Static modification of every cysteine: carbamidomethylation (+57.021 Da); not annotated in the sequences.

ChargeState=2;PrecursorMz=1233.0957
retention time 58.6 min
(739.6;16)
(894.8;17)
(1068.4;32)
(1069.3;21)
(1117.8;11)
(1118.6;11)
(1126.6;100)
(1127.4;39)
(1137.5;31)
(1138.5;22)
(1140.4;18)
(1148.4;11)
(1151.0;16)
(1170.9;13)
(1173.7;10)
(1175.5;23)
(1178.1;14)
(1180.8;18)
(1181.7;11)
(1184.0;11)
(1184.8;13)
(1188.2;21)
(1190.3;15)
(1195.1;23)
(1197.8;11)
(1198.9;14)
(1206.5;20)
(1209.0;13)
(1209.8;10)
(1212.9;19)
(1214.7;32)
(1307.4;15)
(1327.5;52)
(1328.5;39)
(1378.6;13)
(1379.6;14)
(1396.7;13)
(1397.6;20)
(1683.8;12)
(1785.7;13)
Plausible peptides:
1. VIPAADLSEQISTAGTEASGTGNM[Oxidation]K selected as M+1 [very low]
2. VIPAADLSEQISTAGTEASGTGN[Deamidated]M[Oxidation]K [very low]
Measured neutral mass: 2464.177 Da (M+1 peak)
Assignments for the first candidate: [(1068.4, "y11"), (1069.3, "y11 M+1"), (1126.6, "y23++"), (1137.5, "b11"), (1138.5, "b11 M+1"), (1206.5, "b12-H2O"), (1327.5, "y14"), (1328.5, "y14 M+1"), (1378.6, "b14-H2O"), (1379.6, "b14-NH3"), (1396.7, "b14"), (1683.8, "b17")]

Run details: Cleavage enzyme: trypsin. Peptide fragmentation: CID. Fragment masses are of low resolution, good to about 0.5 m/z.